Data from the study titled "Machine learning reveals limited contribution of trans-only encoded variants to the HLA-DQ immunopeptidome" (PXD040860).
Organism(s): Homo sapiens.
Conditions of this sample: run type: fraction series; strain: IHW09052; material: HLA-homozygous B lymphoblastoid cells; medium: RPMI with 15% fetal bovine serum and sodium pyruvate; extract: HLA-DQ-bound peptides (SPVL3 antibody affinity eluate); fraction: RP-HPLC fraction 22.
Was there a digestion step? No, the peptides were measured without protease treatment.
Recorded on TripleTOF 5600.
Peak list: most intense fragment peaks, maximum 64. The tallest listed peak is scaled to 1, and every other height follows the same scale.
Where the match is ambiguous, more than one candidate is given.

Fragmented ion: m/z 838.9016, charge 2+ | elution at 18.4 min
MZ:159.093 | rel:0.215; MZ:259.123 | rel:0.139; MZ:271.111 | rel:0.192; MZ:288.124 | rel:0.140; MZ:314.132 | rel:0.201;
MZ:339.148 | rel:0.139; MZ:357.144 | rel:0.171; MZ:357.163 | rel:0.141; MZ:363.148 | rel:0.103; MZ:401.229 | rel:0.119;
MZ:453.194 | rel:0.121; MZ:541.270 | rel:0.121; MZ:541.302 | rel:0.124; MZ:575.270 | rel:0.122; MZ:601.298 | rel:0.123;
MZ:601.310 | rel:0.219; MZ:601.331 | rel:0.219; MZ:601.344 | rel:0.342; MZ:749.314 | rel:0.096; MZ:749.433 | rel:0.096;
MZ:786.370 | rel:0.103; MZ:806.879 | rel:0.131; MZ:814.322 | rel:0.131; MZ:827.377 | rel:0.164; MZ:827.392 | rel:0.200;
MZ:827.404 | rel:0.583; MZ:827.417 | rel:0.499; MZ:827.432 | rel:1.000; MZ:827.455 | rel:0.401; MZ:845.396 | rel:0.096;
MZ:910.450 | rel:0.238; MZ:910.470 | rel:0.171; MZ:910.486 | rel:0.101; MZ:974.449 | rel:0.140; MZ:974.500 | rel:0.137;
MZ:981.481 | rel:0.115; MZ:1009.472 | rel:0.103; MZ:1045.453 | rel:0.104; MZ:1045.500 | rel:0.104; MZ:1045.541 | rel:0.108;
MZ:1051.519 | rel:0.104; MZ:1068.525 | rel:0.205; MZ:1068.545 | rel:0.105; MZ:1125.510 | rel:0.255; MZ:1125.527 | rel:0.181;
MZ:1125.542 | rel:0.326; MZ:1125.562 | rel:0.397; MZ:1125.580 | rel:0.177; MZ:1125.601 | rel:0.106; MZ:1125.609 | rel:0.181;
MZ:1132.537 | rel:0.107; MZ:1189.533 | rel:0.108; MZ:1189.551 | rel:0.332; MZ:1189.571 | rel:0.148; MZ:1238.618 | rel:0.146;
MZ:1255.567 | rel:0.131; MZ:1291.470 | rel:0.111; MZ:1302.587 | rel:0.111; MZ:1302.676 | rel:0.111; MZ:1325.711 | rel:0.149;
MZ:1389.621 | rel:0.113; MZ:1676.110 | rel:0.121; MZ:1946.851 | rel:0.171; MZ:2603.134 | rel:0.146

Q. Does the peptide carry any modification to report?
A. Yes. What should be reported: oxidation on M8.

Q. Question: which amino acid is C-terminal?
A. The residue is arginine (R).

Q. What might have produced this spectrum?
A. WTSLGSAM[+15.9949]PEPESLR
Confidence: 99%

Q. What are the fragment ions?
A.
827.432	y7
1125.562	y11-CH4SO
1189.551	y11
601.331	y5
159.093	W immonium
910.470	y8-CH4SO
974.449	y8
1389.621	b13
1302.587	b12
1132.537	y10
1045.500	y9

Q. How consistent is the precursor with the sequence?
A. The m/z should be 838.9011 in theory, so the error is +0.6 ppm.

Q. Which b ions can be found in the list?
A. b12 and b13.

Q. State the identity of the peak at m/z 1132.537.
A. What appears at m/z 1132.537 is y10, namely the last 10 residues (SAMPEPESLR), charge 1+.

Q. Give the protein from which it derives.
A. EF-hand calcium-binding domain-containing protein 14 (EFCAB14, O75071), residues 460 to 474.